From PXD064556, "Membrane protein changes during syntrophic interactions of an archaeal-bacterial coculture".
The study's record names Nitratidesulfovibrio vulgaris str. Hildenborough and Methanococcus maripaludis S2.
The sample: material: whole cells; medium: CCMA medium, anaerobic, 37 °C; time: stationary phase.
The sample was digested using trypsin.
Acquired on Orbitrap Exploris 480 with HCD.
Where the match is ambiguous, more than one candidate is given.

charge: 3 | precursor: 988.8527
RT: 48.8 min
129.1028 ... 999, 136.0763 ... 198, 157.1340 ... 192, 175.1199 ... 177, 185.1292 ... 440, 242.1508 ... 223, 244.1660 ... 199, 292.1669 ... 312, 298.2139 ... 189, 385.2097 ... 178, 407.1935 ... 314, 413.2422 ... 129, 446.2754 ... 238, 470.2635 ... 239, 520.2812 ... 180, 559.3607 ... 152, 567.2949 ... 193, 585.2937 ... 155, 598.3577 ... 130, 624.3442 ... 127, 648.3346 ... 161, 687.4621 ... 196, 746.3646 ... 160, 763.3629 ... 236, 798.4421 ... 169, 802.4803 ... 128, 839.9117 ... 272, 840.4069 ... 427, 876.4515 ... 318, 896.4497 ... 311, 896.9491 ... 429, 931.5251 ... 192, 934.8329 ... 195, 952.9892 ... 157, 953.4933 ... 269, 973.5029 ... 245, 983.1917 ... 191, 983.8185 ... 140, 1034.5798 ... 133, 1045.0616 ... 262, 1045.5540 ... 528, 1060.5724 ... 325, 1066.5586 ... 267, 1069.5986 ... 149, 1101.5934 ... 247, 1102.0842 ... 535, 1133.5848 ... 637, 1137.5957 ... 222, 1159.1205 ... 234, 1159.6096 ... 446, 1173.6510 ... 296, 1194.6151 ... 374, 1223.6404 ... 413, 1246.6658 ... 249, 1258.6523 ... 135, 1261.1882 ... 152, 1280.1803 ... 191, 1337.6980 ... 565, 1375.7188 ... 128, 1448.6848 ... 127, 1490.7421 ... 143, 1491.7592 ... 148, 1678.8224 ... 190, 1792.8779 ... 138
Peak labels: y1 = 175.1199; y4 = 446.2754; y5 = 559.3607; y6 = 687.4621; y7 = 802.4803; y8 = 931.5251; y10 = 1133.5848; y10^2 = 567.2949; y11 = 1246.6658; y12 = 1375.7188; y13 = 1490.7421; y15 = 1678.8224; y15^2 = 839.9117; y16^2 = 896.4497; y17^2 = 952.9892; y19^2 = 1045.0616; y20^2 = 1101.5934; y21^2 = 1159.1205; b2 = 292.1669; b3 = 407.1935; b4 = 520.2812; b5 = 648.3346; b6 = 763.3629; b7 = 876.4515; b9 = 1060.5724; b10 = 1173.6510; prec-NH3^3 = 983.1917; int(IIA) = 298.2139; int(DIIA) = 413.2422; int(LQDI) = 470.2635; imm Y = 136.0763; y15^2+i = 840.4069; y16^2+i = 896.9491; y17^2+i = 953.4933
Sequences that fit:
1) YKDLQDIIAILGMDELSDEDKLTVAR, 0.99
Formula: C129H214N32O45S; Theoretical neutral mass: 2963.5162 Da; Precursor error: +6.8 ppm; Matched intensity: 51%; Bond coverage: 19 of 25; Source protein: ATP synthase subunit beta (atpD, Q72E04); Position in protein: 375-400; Species: Nitratidesulfovibrio vulgaris; Neutral mass: 2963.536 Da